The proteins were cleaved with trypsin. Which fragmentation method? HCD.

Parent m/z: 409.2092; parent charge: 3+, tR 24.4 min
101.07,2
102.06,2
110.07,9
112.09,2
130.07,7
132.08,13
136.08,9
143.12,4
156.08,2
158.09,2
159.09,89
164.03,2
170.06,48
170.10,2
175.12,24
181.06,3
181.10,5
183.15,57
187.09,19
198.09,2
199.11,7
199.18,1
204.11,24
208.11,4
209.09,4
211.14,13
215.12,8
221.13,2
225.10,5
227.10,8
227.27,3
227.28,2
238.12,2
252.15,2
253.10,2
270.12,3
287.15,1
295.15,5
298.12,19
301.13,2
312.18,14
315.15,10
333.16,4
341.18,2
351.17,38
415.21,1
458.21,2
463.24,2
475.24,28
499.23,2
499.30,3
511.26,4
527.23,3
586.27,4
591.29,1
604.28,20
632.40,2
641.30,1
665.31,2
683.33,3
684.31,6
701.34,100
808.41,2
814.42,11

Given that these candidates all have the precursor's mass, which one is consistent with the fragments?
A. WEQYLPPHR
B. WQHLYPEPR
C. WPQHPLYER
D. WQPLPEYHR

D (WQPLPEYHR). Series b and y, matched ions: 2 for A, 2 for B, 2 for C and 9 for D.

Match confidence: 0.99
Annotated peaks: immonium Q 101.07; immonium E 102.06; immonium H 110.07; immonium R-NH3 112.09; immonium Y 136.08; y1-NH3 158.09; immonium W 159.09; y1 175.12; PL-CO internal 183.15; PE-CO internal 199.11; PE-H2O internal 209.09; PL internal 211.14; PE internal 227.10; y3(2+) 238.12; a2 287.15; y2-NH3 295.15; b2-NH3 298.12; YH internal 301.13; y2 312.18; b2 315.15; y5(2+) 351.17; y3-NH3 458.21; y3 475.24; y8-H2O(2+) 511.26; PEYH internal 527.23; y4-H2O 586.27; y4 604.28; y5-H2O 683.33; y5-NH3 684.31; y5 701.34; y6 814.42